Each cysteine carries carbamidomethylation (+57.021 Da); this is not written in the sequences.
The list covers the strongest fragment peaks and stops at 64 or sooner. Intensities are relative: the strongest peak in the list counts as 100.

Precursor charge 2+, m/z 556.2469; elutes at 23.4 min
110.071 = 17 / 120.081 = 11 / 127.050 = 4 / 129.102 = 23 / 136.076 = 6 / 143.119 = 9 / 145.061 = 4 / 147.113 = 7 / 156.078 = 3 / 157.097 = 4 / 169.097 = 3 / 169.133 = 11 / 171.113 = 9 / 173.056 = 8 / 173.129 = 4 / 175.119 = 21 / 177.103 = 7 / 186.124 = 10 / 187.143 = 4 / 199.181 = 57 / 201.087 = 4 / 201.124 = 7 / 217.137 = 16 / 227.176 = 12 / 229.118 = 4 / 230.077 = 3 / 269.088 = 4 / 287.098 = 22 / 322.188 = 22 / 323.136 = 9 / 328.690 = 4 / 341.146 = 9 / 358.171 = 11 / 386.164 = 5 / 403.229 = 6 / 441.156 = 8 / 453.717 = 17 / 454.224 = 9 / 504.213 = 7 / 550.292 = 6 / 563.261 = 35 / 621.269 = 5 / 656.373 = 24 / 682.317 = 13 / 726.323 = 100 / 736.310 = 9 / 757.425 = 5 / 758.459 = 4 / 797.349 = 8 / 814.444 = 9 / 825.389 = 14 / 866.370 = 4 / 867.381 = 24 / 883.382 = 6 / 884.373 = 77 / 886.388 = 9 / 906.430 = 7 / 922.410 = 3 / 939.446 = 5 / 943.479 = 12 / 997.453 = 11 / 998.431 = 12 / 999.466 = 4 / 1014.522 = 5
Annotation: y_1 +R 175.119, y_3 +LD 403.229, y_4 +C 563.261, y_5 +Y 726.323, y_6 +V 825.389, y_7 +N 939.446, b_2 +GN(+0.98) 173.056, b_3 +N 287.098, b_4 +V 386.164, y_7-NH3 922.410, b_3-H2O 269.088, a_2 145.061, a_4 358.171, immonium Y 136.076
Best candidate: GN(+0.98)NVYCLDR (98%)
Formula: C45H70N14O17S
Share of listed intensity explained: 30%
Backbone bonds with an ion: 6 of 8
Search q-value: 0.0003
Neutral mass: 1110.479 Da

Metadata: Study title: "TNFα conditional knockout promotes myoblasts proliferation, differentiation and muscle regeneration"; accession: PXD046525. Organism of origin: Mus musculus. Conditions of this sample: material: primary myoblasts; genotype: floxed control (Tnf flox); time: 2 days differentiation; extract: nuclear protein fraction. Digestion enzyme: trypsin. Acquisition details: instrument Orbitrap Exploris 480, fragmentation HCD.